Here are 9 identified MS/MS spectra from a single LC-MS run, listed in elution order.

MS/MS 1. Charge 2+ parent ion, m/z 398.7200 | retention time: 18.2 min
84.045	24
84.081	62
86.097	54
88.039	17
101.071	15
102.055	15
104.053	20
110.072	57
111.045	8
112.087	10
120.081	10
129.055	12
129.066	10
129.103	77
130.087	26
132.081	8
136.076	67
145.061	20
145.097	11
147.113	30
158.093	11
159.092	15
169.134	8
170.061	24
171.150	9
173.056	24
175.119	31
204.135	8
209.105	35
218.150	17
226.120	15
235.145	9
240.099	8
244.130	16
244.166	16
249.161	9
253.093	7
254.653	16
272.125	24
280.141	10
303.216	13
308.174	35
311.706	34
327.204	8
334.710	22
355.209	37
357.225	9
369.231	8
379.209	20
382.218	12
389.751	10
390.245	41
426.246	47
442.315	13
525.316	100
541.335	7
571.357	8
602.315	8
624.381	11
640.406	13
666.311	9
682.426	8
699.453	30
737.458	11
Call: DGVVAHAK - secure
Modifications: none | Cleavages seen: 6 of 7 | Taxon: Bombyx mori
Explained peaks:
84.081 immonium K-NH3
88.039 a_1
110.072 immonium H
129.103 y_1-H2O
130.087 y_1-NH3
145.061 a_2
147.113 y_1
173.056 b_2
218.150 y_2
244.130 a_3
272.125 b_3
280.141 internal AHA
308.174 internal VAH
327.204 internal GVVA
355.209 y_3
379.209 internal VAHA
426.246 y_4
525.316 y_5
624.381 y_6

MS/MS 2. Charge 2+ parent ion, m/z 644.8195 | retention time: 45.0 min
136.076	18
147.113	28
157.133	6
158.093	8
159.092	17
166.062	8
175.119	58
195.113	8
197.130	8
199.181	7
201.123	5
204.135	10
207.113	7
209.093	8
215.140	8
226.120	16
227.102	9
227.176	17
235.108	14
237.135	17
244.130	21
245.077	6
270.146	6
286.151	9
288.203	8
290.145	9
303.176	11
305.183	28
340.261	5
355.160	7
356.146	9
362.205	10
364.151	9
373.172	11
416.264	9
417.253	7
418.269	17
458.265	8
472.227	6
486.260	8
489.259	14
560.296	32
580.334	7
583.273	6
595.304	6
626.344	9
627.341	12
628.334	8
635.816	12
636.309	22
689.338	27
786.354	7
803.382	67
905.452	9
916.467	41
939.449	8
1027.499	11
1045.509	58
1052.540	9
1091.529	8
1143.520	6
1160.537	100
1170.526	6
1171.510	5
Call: KDELNEAWQR - secure
Modifications: none | Cleavages seen: 9 of 9
Explained peaks:
158.093 y_1-NH3
159.092 immonium W
175.119 y_1
226.120 b_2-H2O
227.102 b_2-NH3
244.130 b_2
245.077 internal DE
286.151 y_2-NH3
303.176 y_2
355.160 b_3-H2O
356.146 b_3-NH3
373.172 b_3
458.265 a_4
472.227 y_3-NH3
486.260 b_4
489.259 y_3
560.296 y_4
583.273 b_5-NH3
635.816 precursor-H2O++
636.309 precursor-NH3++
689.338 y_5
786.354 y_6-NH3
803.382 y_6
916.467 y_7
1027.499 y_8-H2O
1045.509 y_8
1143.520 y_9-NH3
1160.537 y_9

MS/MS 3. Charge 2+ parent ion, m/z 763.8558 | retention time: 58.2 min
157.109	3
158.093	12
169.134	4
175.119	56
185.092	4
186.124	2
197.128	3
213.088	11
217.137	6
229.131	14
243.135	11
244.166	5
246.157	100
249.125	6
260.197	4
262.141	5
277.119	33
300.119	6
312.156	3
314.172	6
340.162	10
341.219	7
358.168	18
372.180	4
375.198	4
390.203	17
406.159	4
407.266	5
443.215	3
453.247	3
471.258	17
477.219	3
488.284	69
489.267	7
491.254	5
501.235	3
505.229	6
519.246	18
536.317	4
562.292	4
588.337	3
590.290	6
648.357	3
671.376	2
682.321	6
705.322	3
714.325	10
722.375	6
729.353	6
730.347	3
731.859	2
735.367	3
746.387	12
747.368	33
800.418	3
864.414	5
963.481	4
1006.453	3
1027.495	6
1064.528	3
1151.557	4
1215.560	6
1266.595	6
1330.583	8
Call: VPDSTYEM(ox)VGGLDK - probable
Modifications: oxidation on M8 | Cleavages seen: 9 of 13 | Taxon: Bombyx mori
Explained peaks:
169.134 a_2
197.128 b_2
262.141 y_2
312.156 b_3
471.258 y_5-H2O
489.267 y_5
505.229 y_9-H2O++
588.337 y_6
671.376 y_7-CH4SO
682.321 y_13-CH4SO++
705.322 y_13-H2O++
714.325 y_13++
731.859 precursor-CH4SO++
735.367 y_7
800.418 y_8-CH4SO
864.414 y_8
963.481 y_9-CH4SO
1027.495 y_9
1064.528 y_10-CH4SO
1151.557 y_11-CH4SO
1215.560 y_11
1266.595 y_12-CH4SO
1330.583 y_12

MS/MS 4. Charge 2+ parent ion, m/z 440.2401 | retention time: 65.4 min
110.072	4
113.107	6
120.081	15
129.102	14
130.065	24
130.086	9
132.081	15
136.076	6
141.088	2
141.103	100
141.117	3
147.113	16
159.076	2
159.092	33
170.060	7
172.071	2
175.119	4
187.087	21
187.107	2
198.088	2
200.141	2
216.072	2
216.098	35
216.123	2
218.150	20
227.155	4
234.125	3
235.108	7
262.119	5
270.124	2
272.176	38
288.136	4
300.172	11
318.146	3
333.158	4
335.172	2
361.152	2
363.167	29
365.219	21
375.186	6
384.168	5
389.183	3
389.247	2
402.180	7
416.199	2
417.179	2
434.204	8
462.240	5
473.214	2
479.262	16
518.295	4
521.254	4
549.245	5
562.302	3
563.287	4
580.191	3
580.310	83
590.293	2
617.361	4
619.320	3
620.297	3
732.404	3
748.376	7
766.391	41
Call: LWTNFAK - secure
Modifications: none | Cleavages seen: 6 of 6
Explained peaks:
120.081 immonium F
129.102 y_1-H2O
130.086 y_1-NH3
147.113 y_1
159.092 immonium W
198.088 internal TN-H2O
200.141 y_2-H2O
216.098 internal TN
218.150 y_2
234.125 internal NF-CO
262.119 internal NF
270.124 internal WT-H2O
272.176 a_2
288.136 internal WT
300.172 b_2
333.158 internal NFA
363.167 internal TNF
365.219 y_3
375.186 y_6-NH3++
384.168 internal WTN-H2O
402.180 internal WTN
434.204 internal TNFA
462.240 y_4-NH3
479.262 y_4
549.245 internal WTNF
562.302 y_5-H2O
563.287 y_5-NH3
580.310 y_5
748.376 y_6-H2O
766.391 y_6

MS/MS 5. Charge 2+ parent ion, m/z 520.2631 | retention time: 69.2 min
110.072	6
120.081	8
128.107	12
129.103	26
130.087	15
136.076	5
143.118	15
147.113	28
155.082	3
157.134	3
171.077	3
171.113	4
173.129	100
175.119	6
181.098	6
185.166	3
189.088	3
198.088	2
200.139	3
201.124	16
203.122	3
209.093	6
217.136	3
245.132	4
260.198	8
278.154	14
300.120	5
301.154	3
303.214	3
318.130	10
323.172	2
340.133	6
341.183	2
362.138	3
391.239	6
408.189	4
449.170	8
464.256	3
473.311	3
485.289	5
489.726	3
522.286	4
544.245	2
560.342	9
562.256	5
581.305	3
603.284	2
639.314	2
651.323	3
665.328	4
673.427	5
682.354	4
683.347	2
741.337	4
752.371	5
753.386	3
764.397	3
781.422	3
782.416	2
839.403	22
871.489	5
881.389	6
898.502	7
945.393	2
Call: SLSTEMLMK - secure
Modifications: none | Cleavages seen: 6 of 8 | Taxon: Bombyx mori
Explained peaks:
129.103 y_1-H2O
130.087 y_1-NH3
147.113 y_1
171.077 internal ST-H2O
173.129 a_2
189.088 internal ST
201.124 b_2
217.136 internal ML-CO
245.132 internal ML
278.154 y_2
300.120 internal STE-H2O
318.130 internal STE
362.138 internal TEM
391.239 y_3
449.170 internal STEM
651.323 y_5
752.371 y_6
839.403 y_7

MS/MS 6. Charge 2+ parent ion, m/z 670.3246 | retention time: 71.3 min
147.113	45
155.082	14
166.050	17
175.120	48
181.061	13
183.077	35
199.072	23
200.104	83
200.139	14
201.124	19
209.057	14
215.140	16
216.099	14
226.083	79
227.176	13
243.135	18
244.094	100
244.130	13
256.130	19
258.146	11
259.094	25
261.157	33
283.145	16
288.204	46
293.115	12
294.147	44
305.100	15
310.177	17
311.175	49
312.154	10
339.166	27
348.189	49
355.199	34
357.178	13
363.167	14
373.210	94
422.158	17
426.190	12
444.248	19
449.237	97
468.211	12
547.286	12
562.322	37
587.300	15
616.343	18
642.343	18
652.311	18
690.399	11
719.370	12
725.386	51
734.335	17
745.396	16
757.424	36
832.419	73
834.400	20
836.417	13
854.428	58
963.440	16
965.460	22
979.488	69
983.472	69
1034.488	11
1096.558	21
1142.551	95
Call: ENIEEYITSNK - secure
Modifications: none | Cleavages seen: 9 of 10 | Taxon: Bombyx mori
Explained peaks:
147.113 y_1
216.099 a_2
226.083 b_2-H2O
244.094 b_2
244.130 y_2-NH3
261.157 y_2
339.166 b_3-H2O
348.189 y_3
357.178 b_3
422.158 internal EEY
449.237 y_4
468.211 b_4-H2O
562.322 y_5
725.386 y_6
836.417 y_7-H2O
854.428 y_7
965.460 y_8-H2O
983.472 y_8
1096.558 y_9

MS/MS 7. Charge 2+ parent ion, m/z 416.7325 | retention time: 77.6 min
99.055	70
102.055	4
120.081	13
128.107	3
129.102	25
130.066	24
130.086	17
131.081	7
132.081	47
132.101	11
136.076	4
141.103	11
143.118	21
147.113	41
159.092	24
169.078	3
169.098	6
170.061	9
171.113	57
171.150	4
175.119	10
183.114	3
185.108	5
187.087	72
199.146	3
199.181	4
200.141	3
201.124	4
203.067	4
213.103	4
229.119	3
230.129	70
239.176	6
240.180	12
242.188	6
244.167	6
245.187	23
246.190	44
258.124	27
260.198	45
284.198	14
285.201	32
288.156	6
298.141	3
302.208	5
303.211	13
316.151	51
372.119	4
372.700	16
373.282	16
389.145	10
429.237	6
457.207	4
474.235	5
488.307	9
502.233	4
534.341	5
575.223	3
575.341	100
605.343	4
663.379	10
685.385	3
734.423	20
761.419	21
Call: AWSDILK - secure
Modifications: none | Cleavages seen: 6 of 6
Explained peaks:
129.102 y_1-H2O
130.086 y_1-NH3
147.113 y_1
159.092 immonium W
230.129 a_2
242.188 y_2-H2O
258.124 b_2
260.198 y_2
298.141 internal SDI-H2O
316.151 internal SDI
372.700 y_6-NH3++
373.282 y_3
389.145 internal WSD
429.237 internal SDIL
488.307 y_4
502.233 internal WSDI
575.341 y_5
761.419 y_6

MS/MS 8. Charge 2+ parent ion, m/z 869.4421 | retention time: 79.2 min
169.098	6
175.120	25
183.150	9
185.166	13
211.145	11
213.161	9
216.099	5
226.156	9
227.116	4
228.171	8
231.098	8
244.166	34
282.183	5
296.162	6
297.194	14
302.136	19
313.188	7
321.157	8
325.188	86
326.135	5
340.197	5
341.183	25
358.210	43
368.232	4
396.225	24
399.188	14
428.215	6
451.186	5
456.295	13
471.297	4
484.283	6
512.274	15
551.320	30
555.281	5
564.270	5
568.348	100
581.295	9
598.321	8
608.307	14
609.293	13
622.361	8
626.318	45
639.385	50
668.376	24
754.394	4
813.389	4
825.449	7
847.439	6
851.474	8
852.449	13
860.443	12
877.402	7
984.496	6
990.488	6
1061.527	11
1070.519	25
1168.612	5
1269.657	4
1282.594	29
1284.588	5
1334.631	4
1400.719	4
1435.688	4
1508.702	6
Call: VLSRPDANMLATMYR - secure
Modifications: none | Cleavages seen: 8 of 14 | Taxon: Bombyx mori
Explained peaks:
175.120 y_1
185.166 a_2
213.161 b_2
282.183 b_3-H2O
321.157 y_2-NH3
456.295 b_4
668.376 b_6
754.394 y_6
860.443 precursor-H2O++
984.496 b_9
1070.519 y_9
1168.612 b_11
1269.657 b_12
1282.594 y_11
1400.719 b_13
1508.702 y_13-NH3

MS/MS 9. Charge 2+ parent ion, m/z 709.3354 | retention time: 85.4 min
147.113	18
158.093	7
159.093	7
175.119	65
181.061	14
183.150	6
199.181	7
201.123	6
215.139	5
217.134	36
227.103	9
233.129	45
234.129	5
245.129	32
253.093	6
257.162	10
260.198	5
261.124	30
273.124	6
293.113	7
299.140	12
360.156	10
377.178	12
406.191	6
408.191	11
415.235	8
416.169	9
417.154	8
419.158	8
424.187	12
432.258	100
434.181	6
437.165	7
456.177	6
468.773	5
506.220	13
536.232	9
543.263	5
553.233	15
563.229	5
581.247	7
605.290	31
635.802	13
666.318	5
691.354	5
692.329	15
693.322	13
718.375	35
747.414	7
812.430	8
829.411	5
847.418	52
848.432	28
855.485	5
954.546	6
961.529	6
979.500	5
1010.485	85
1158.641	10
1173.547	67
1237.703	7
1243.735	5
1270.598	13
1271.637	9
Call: FPYYEIVESDR - secure
Modifications: none | Cleavages seen: 9 of 10 | Taxon: Bombyx mori
Explained peaks:
158.093 y_1-NH3
175.119 y_1
217.134 a_2
233.129 internal PY-CO
245.129 b_2
261.124 internal PY
273.124 y_2-NH3
293.113 internal YE
360.156 y_3-NH3
377.178 y_3
408.191 b_3
424.187 internal PYY
456.177 internal YYE
506.220 y_4
553.233 internal PYYE
605.290 y_5
635.802 y_10++
666.318 internal PYYEI
718.375 y_6
829.411 y_7-H2O
847.418 y_7
1010.485 y_8
1173.547 y_9
1270.598 y_10

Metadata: Source organism: Bombyx mori. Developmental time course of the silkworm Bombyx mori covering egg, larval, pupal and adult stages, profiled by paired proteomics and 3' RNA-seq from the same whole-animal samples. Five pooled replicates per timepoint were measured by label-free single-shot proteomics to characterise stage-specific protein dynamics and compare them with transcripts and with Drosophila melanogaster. Cryo-milled whole animals lysed in LDS/DTT, short NuPAGE gel run, in-gel trypsin digestion, C18 StageTips; 50 cm C18 nanoLC, Orbitrap Exploris 480, positive mode, top-20 DDA; MaxQuant LFQ. Conditions of this sample: material: whole animal; time: pupa, day 3 post-pupation; stage: pupa. Protease: trypsin. Instrument and fragmentation method: Orbitrap Exploris 480, HCD.